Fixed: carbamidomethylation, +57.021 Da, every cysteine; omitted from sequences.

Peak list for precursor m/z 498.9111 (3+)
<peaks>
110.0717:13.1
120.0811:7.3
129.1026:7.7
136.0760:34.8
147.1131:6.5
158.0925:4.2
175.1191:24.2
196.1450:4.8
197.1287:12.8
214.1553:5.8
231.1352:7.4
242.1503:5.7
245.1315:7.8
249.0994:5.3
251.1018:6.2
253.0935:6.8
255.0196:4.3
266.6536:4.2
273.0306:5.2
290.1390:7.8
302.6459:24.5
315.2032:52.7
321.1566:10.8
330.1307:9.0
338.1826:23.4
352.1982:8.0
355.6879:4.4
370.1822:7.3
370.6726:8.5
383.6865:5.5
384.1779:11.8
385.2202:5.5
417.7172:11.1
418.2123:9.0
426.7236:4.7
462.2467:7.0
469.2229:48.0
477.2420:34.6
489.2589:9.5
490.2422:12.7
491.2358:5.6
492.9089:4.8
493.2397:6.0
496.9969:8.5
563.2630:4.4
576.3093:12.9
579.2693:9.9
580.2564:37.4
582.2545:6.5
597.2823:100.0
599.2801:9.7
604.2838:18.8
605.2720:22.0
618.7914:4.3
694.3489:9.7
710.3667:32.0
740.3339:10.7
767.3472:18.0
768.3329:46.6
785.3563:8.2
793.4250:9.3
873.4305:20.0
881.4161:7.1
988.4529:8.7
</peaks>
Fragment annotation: y(4)+ 597.2823; y(3)+ 469.2229; b(6)-NH3+ 768.3329; y(4)-NH3+ 580.2564; immonium Y 136.0760; y(5)+ 710.3667; b(5)-H2O++ 302.6459; y(1)+ 175.1191; y(2)+ 338.1826; b(5)-NH3+ 605.2720; y(6)+ 873.4305; b(5)-H2O+ 604.2838; b(6)-H2O+ 767.3472; immonium H 110.0717; b(4)-NH3+ 490.2422; b(6)-H2O++ 384.1779; y(2)-NH3+ 321.1566; b(9)++ 579.2693; b(4)-H2O+ 489.2589; y(7)+ 988.4529; b(6)+ 785.3563; b(3)-H2O+ 352.1982; b(4)-H2O++ 245.1315; b(7)-NH3+ 881.4161; int. HN[+0.9840] 253.0935; p-NH3+++ 493.2397; a(2)+ 214.1553; b(2)+ 242.1503; p-H2O+++ 492.9089; y(5)++ 355.6879; y(8)++ 563.2630; y(1)-NH3+ 158.0925
Peptide: QLQHN[+0.9840]YIQMYR - confident
Calculated mass: 1493.7085 Da; Precursor mass error: +2.0 ppm; Backbone bonds with an ion: 9 of 10; Taxon: Homo sapiens; Measured neutral mass: 1493.711 Da; Stretches of unproven order: Q1-L2

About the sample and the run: Sample species: Homo sapiens. The enzyme used for digestion was trypsin. The fragmentation method was HCD.